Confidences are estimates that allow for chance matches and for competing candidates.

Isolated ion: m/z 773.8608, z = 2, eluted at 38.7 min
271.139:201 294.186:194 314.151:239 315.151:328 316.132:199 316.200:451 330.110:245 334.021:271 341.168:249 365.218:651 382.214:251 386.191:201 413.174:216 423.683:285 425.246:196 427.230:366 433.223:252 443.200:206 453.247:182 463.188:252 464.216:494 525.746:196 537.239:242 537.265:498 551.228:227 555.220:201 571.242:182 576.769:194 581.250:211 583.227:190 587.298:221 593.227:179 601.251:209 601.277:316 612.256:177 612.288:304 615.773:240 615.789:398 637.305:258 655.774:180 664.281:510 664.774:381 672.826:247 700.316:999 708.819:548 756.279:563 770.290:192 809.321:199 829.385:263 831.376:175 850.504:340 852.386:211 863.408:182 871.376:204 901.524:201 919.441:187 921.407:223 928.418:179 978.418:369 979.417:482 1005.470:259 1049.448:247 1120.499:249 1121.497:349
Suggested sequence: LANQAADYYGDAFK
Estimated confidence: 0.99
Calculated mass: 1545.7100 Da | Precursor mass error: -1.9 ppm | Share of listed intensity explained: 29% | Cleavages seen: 8 of 13 | Residues whose order the peaks leave open: L1-Q4, G10-D11, F13-K14
Interpreted peaks: [(294.186, "y2"), (365.218, "y3"), (537.265, "y5"), (700.316, "y6"), (863.408, "y7"), (978.418, "y8"), (1049.448, "y9"), (1120.499, "y10"), (427.230, "b4"), (423.683, "y7-NH3^2+"), (615.773, "y11-H2O^2+"), (708.819, "y13-NH3^2+"), (829.385, "b8-H2O"), (271.139, "int(QAA)")]

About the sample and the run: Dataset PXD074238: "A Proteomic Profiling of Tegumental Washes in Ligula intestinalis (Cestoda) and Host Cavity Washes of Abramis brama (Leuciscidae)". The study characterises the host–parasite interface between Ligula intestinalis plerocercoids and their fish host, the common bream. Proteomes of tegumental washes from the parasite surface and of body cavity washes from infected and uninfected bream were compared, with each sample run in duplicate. The protein sample was treated with trypsin for digestion. The instrument was timsTOF Pro.